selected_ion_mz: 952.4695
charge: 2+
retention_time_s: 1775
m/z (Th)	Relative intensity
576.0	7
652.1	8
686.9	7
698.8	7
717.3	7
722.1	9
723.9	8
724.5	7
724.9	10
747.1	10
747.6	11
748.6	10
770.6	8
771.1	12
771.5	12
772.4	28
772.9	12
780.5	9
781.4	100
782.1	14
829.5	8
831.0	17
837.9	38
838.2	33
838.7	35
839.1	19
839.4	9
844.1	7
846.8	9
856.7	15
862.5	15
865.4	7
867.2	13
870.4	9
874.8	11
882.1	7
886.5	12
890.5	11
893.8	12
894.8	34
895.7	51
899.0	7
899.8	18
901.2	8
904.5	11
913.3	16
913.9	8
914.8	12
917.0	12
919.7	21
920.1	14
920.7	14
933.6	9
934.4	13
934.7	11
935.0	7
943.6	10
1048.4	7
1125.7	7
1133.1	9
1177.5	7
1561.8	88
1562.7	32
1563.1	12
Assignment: ATAVPESAEEGDNSGKLTK - firm
Modified residues: none
Mass error: +3.9 ppm
Matched intensity: 32%
Cleavages seen: 8 of 18
Ions assigned:
m/z 781.4: y15²⁺
m/z 1561.8: y15
m/z 1562.7: y15+i
m/z 919.7: y9
m/z 831.0: y16²⁺
m/z 856.7: b9
m/z 862.5: y8
m/z 917.0: y18²⁺
m/z 747.6: y7
m/z 943.6: parent-H2O²⁺
m/z 1177.5: y11

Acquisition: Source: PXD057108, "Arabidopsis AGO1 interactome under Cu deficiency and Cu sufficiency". The sample under study is from Arabidopsis thaliana. Sample details: strain: Col-0; material: seedlings; time: 12 days growth; extract: Strep-Tactin affinity purification of TST-AGO1 complexes. The proteins had been digested by trypsin. Fragmentation: CID; instrument: Orbitrap Fusion. Fragment tolerance: 0.5 m/z.